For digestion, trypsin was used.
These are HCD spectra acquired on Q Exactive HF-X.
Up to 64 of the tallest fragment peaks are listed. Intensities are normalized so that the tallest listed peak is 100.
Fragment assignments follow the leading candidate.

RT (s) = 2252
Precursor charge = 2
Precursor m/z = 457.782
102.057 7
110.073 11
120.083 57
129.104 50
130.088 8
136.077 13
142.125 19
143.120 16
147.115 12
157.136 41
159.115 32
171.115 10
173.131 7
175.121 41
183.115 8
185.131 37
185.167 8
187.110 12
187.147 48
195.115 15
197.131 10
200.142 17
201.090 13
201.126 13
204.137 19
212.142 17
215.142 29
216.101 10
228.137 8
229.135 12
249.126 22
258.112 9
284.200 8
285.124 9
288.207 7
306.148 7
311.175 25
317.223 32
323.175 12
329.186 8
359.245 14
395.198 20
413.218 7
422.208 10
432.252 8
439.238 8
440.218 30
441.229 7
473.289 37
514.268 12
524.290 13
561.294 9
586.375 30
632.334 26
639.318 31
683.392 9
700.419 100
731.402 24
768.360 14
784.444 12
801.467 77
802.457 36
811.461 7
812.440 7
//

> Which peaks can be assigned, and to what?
{"175.12": "y1", "288.21": "y2", "359.25": "y3", "473.29": "y4", "586.38": "y5", "700.42": "y6", "801.47": "y7", "215.14": "b2", "329.19": "b3", "683.39": "y6-NH3", "784.44": "y7-NH3", "197.13": "b2-H2O", "311.18": "b3-H2O", "187.15": "a2", "413.22": "internal NLNA"}

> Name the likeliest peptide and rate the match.
ITNLNAIR [high]

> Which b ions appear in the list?
b2 and b3.